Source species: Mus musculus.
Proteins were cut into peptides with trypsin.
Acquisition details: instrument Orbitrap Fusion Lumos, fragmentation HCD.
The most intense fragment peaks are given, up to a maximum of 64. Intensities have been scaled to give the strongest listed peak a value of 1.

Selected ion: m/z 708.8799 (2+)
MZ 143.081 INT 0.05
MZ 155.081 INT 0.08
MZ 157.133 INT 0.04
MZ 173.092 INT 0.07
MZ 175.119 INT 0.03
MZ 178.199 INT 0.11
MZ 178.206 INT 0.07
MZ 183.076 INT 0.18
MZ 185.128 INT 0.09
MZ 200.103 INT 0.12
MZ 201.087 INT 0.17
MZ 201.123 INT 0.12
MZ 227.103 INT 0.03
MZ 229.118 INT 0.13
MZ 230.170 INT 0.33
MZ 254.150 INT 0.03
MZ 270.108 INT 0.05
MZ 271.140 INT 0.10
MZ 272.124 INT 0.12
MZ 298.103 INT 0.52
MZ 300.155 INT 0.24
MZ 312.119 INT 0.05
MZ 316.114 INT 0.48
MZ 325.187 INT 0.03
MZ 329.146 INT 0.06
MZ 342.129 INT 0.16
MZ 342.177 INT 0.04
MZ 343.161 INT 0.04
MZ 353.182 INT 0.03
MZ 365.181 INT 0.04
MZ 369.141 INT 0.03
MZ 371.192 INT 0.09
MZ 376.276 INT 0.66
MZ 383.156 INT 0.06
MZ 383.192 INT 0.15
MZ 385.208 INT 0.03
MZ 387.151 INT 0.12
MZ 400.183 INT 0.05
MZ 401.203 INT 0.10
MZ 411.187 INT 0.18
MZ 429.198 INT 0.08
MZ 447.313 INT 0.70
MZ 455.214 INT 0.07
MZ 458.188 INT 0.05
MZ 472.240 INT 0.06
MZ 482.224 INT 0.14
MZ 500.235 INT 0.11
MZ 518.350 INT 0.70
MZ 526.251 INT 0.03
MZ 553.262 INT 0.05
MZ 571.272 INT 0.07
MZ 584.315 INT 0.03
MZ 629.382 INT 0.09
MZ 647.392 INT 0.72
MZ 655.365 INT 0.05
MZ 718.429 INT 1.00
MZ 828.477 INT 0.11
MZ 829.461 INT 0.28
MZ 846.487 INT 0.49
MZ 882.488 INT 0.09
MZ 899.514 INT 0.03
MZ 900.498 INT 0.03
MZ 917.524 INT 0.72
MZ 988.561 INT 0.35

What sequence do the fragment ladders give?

With m/z 708.8799 and charge 2+, the precursor has a neutral mass of 1415.745 Da.

With water plus a proton (19.018) as the starting point, the y ladder from the C-terminus reads:
y1 376.276: +357.258 = K(+229.16)
y2 447.313: +71.037 = A
y3 518.350: +71.037 = A
y4 647.392: +129.042 = E
y5 718.429: +71.037 = A
y6 846.487: +128.058 = Q
y7 917.524: +71.037 = A
y8 988.561: +71.037 = A
Intact peptide (MH+) less the final y ion: 428.19 = an open gap

The b series goes from the N-terminus, and its starting value is a proton (1.007):
b2 201.087: +200.080 = maybe A + E; order not shown
b3 316.114: +115.027 = D
b4 429.198: +113.084 = L/I
b5 500.235: +71.037 = A
b6 571.272: +71.037 = A

That gives {200.080}DLAAQAEAAK[TMT6plex]; these steps do not settle the rest. L is written for L/I.

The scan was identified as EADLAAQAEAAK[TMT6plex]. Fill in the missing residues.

Gap 200.080 -> EA (200.080)
Calculated mass 1415.746 Da; observed 1415.745 Da.

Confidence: very strong
Assignments: 143.081 AA internal; 157.133 LA-CO internal; 173.092 a2; 183.076 b2-H2O; 185.128 LA internal; 200.103 AQ internal; 201.087 b2; 201.123 DL-CO internal; 229.118 DL internal; 230.170 whole tag; 271.140 AAQ internal; 272.124 AEA internal; 298.103 b3-H2O; 300.155 ADL internal; 316.114 b3; 329.146 QAE internal; 342.177 AAQA internal; 343.161 AEAA internal; 371.192 ADLA internal; 376.276 y1; 400.183 AQAE internal; 401.203 a4; 411.187 b4-H2O; 429.198 b4; 447.313 y2; 472.240 a5; 482.224 b5-H2O; 500.235 b5; 518.350 y3; 553.262 b6-H2O; 571.272 b6; 629.382 y4-H2O; 647.392 y4; 718.429 y5; 828.477 y6-H2O; 829.461 y6-NH3; 846.487 y6; 899.514 y7-H2O; 900.498 y7-NH3; 917.524 y7; 988.561 y8